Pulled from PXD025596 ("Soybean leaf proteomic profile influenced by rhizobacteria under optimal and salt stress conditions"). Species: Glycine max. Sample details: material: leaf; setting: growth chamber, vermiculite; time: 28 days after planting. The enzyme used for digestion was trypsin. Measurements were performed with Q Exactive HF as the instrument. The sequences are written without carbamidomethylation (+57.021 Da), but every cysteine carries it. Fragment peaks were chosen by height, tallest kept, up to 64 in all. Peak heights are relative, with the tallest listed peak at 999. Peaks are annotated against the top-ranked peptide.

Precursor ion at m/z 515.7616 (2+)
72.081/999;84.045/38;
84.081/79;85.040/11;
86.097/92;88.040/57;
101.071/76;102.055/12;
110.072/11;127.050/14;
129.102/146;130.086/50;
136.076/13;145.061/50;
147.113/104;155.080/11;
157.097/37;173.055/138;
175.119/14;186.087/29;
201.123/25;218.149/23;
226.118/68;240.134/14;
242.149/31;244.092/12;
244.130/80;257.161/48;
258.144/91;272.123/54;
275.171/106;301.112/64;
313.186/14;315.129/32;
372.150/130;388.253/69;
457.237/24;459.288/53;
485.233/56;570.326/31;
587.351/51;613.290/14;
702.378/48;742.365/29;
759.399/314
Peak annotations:
y1 +K	147.113
y2 +Q	275.171
y3 +L	388.253
y4 +A	459.288
y5 +Q	587.351
y6 +D	702.378
y7 +G	759.399
b2 +DG	173.055
b3 +V	272.123
y1-H2O	129.102
y1-NH3	130.086
y2-H2O	257.161
y2-NH3	258.144
y5-NH3	570.326
y7-NH3	742.365
a1	88.040
a2	145.061
a3	244.130
int. GV	157.097
int. LQ	242.149
int. DQ	244.092
int. GDQ	301.112
int. QAL	313.186
int. DQA	315.129
int. GDQA	372.150
immonium V	72.081
immonium Q-NH3	84.045
immonium K-NH3	84.081
immonium L/I	86.097
immonium Q	101.071
First choice: DGVGDQALQK (99%)
Calculated monoisotopic mass: 1029.5091 Da
Precursor error: -0.4 ppm
Intensity explained: 90%
Cleavages seen: 8 of 9
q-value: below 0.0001
Observed mass: 1029.509 Da
Order not shown by the fragments: D1-G2